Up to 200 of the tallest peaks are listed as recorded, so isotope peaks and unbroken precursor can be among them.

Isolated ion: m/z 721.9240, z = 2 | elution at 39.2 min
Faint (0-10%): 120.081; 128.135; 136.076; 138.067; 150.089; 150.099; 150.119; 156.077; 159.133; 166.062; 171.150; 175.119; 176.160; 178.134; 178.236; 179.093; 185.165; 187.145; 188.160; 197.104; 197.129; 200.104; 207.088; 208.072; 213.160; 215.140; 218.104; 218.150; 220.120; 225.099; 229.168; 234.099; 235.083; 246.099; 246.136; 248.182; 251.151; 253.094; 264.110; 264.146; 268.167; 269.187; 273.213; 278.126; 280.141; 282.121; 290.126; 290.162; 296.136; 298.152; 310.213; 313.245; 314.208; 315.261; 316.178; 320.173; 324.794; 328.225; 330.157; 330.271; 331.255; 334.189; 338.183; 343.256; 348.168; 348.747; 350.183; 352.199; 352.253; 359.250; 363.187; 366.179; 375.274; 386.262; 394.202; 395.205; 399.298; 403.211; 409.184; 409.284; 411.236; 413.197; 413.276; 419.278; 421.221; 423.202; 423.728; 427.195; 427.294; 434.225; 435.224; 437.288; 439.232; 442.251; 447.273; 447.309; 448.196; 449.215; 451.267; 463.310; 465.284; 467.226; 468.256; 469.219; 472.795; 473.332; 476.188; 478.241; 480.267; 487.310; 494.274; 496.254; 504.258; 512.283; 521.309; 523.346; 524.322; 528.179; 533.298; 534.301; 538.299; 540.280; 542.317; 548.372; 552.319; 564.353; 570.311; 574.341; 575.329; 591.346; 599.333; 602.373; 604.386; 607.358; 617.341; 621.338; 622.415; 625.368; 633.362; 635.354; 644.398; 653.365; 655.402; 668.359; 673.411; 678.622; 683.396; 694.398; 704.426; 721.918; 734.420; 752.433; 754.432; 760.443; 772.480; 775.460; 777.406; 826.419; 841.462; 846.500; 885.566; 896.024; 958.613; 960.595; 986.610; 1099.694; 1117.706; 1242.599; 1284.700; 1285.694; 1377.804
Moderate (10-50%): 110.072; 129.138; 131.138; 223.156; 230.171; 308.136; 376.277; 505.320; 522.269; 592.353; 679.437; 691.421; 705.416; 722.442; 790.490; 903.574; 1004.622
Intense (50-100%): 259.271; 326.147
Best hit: TSHITIVVSEK(tmt) (confident)
Modifications: a TMT 6/10/11-plex tag on K11; Theoretical neutral mass: 1441.8343 Da; Explained intensity: 64%; Bonds covered: 8 of 10; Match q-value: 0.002; Protein: Large ribosomal subunit protein uL22 (rplV, P42060); Protein's organism: Bacillus subtilis; Precursor neutral mass: 1441.833 Da; Residues the ladder does not order: T1-H3
Fragment assignments: 326.147 (b3), 131.138 (reporter ion), 592.353 (y3), 230.171 (tag ion), 1004.622 (y7), 376.277 (y1), 129.138 (reporter ion), 790.490 (y5), 110.072 (H immonium), 691.421 (y4), 308.136 (b3-H2O), 522.269 (b5-H2O), 903.574 (y6), 223.156 (internal-HI-CO), 505.320 (y2), 439.232 (b4), 251.151 (internal-HI), 1117.706 (y8), 540.280 (b5), 215.140 (internal-IT), 225.099 (internal-SH), 411.236 (a4), 635.354 (b6-H2O), 334.189 (internal-HIT-H2O), 187.145 (internal-IT-CO), 421.221 (b4-H2O), 314.208 (internal-TIV), 352.199 (internal-HIT), 310.213 (internal-ITI-H2O), 574.341 (y3-H2O), 986.610 (y7-H2O), 338.183 (internal-SHI), 653.365 (b6), 487.310 (y2-H2O), 512.283 (a5), 465.284 (internal-HITI), 673.411 (y4-H2O), 772.480 (y5-H2O), 213.160 (internal-IV), 298.152 (a3), 575.329 (y3-NH3), 752.433 (b7), 207.088 (internal-SH-H2O), 197.129 (internal-IT-H2O), 359.250 (y1-NH3), 625.368 (a6), 1099.694 (y8-H2O), 197.104 (internal-SH-CO), 185.165 (internal-IV-CO), 328.225 (internal-ITI), 128.135 (reporter ion), 427.294 (internal-ITIV), 734.420 (b7-H2O), 320.173 (internal-SHI-H2O), 885.566 (y6-H2O), 413.276 (internal-TIVV)

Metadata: Sample: Bacillus subtilis PY79. Sample conditions: strain: PY79; material: mature spores; extract: high pH reversed-phase peptide fraction; fraction: 3. Digested with trypsin. The mass spectrometer was Orbitrap Fusion.